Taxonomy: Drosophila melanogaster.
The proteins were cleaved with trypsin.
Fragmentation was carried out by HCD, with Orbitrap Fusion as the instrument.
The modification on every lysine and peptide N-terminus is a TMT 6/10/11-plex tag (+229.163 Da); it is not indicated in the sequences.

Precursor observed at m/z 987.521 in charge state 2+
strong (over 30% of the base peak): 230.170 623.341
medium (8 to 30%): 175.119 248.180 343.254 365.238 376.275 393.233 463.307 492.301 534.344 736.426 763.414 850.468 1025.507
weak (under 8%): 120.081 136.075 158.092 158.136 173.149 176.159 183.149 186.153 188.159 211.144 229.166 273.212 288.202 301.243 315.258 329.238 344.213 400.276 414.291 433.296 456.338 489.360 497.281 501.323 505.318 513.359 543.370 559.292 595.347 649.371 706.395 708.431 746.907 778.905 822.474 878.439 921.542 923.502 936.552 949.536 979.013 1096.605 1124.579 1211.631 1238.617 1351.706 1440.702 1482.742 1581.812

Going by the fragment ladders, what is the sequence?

In neutral form, the 2+ precursor at m/z 987.521 has a mass of 1973.027 Da.

The y series is read from the C-terminus and starts from water plus a proton (19.018):
y1 376.275: +357.257 = K(+229.16)
y2 463.307: +87.032 = S
y3 534.344: +71.037 = A
y4 649.371: +115.027 = D
y5 706.395: +57.024 = G
y6 763.414: +57.019 = G
y7 878.439: +115.025 = D
y8 1025.507: +147.068 = F
y9 1124.579: +99.072 = V
y10 1238.617: +114.038 = N
y11 1351.706: +113.089 = L/I
y12 1482.742: +131.036 = M
y13 1581.812: +99.070 = V
From the last y ion up to MH+: 392.22 = Y with the terminal +229.16

b ladder from the N-terminus, baseline proton = 1.007:
b1 393.233: +392.226 = Y with the terminal +229.16
b2 492.301: +99.068 = V
b3 623.341: +131.040 = M
b4 736.426: +113.085 = L/I
b5 850.468: +114.042 = N
b6 949.536: +99.068 = V
b7 1096.605: +147.069 = F
b8 1211.631: +115.026 = D
b ion 1440.702: +229.071 = a gap consistent with D + N
From the end of the b ladder to the whole peptide (MH+, less water): 515.32 = residues not identified by this step

With a calculated mass of 1973.033 Da, YVMINVFDGGDASK is the matched peptide. These steps cannot tell L from I.

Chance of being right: 99%
Annotated peaks: 120.081 [imm F], 136.075 [imm Y], 230.170 [cleaved tag], 365.238 [a1], 376.275 [y1], 393.233 [b1], 463.307 [y2], 492.301 [b2], 534.344 [y3], 595.347 [a3], 623.341 [b3], 649.371 [y4], 706.395 [y5], 708.431 [a4], 736.426 [b4], 763.414 [y6], 822.474 [a5], 850.468 [b5], 878.439 [y7], 921.542 [a6], 949.536 [b6], 979.013 [precursor-NH3(2+)], 1025.507 [y8], 1096.605 [b7], 1124.579 [y9], 1211.631 [b8], 1238.617 [y10], 1351.706 [y11], 1440.702 [b11], 1482.742 [y12], 1581.812 [y13]